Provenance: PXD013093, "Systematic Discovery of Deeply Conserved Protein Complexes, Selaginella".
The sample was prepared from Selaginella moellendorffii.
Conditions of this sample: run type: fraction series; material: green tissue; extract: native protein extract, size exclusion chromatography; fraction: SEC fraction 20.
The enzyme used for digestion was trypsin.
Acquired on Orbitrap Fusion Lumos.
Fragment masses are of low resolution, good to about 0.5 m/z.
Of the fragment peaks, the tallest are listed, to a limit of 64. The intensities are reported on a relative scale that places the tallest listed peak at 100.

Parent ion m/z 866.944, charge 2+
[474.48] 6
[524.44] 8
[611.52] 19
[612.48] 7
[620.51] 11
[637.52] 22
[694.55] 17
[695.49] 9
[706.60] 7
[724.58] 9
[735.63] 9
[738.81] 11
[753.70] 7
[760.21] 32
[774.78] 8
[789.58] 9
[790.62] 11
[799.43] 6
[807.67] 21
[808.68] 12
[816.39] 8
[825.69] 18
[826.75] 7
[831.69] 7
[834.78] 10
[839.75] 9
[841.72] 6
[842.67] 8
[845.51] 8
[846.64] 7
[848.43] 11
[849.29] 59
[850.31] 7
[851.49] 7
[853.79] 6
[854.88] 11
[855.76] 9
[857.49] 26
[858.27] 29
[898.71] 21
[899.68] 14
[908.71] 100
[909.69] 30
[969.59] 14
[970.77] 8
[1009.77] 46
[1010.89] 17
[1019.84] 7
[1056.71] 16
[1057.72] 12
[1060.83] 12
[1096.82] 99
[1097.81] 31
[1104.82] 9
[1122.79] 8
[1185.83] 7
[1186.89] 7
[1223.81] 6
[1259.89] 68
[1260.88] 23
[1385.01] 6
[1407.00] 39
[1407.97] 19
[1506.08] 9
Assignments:
611.52,y5
908.71,y8
1009.77,y9
1096.82,y10
1259.89,y11
1407.00,y12
1506.08,y13
753.70,y13(2+)
474.48,b4
637.52,b5
825.69,b7
1122.79,b10
1385.01,b12
620.51,b5-NH3
807.67,b7-H2O
1104.82,b10-H2O
724.58,b6 or y6
858.27,precursor-H2O(2+)
612.48,y5 iso1
808.68,b7-H2O iso1
826.75,b7 iso1
909.69,y8 iso1
1010.89,y9 iso1
1097.81,y10 iso1
1260.88,y11 iso1
1407.97,y12 iso1
Proposed sequence: INVFYSTPSIYVDSK [near certain]
PTMs: none; Matched intensity: 60%; Observed mass: 1731.873 Da; Order not fixed by the main ion series: I1-N2, P8-I10, Y11-V12, D13-K15